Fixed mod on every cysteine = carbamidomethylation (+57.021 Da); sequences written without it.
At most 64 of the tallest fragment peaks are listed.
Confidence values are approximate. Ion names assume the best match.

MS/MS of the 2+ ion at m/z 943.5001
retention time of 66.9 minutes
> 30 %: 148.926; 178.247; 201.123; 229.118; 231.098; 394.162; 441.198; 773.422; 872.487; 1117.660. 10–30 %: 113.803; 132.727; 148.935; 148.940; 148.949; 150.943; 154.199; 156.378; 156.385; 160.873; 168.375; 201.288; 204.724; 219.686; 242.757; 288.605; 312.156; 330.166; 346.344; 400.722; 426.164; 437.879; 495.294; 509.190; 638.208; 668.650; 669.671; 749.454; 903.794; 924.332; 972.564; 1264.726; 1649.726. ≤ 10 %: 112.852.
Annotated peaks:
1117.660  y(10)+
201.123  a(2)+
441.198  b(4)-H2O+
394.162  int. TEY
229.118  b(2)+
312.156  b(3)-H2O+
1264.726  y(11)+
330.166  b(3)+
749.454  y(6)+
ID: DITEYFPSAILQYVVK [high, 90%]
Modified residues: none
Elemental formula: C90H136N18O26
Mass error: -0.9 ppm
Intensity explained: 34%
Bond coverage: 5 of 15
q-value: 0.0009
Source protein: Small ribosomal subunit protein uS9 (rpsI, A0A1P8JMN2)
Location: 32-47
Measured neutral mass: 1884.986 Da

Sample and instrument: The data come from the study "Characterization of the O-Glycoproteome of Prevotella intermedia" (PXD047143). The sample originates from Prevotella intermedia ATCC 25611 = DSM 20706. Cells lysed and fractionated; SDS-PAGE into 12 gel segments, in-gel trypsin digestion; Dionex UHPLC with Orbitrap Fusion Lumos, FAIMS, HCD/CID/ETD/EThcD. Recorded for this sample: strain: ATCC 25611. enzyme=trypsin. Acquisition was done on Orbitrap Fusion Lumos.